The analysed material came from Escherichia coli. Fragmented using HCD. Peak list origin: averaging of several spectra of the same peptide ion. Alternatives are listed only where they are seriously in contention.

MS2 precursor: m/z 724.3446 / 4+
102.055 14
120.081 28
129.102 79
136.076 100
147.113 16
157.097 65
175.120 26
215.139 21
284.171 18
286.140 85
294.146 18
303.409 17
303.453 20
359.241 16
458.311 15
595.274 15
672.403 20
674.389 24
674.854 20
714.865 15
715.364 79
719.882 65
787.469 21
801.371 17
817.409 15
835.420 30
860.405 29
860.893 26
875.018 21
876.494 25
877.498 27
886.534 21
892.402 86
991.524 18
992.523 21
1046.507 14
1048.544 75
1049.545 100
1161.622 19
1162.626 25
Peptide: QEYTSLLYIPSQAPWDM[Oxidation]WNRDHK - tentative, 60%
Fragment assignments:
  147.113 y1
  284.171 y2
  892.402 y14(2+)
  595.274 y14(3+)
  835.420 b7
  129.102 y1-18
  860.405 y14-64(2+)
  817.409 b7-18
  102.055 Imm-E
  136.076 Imm-Y
  860.893 y14-64(2+) isotope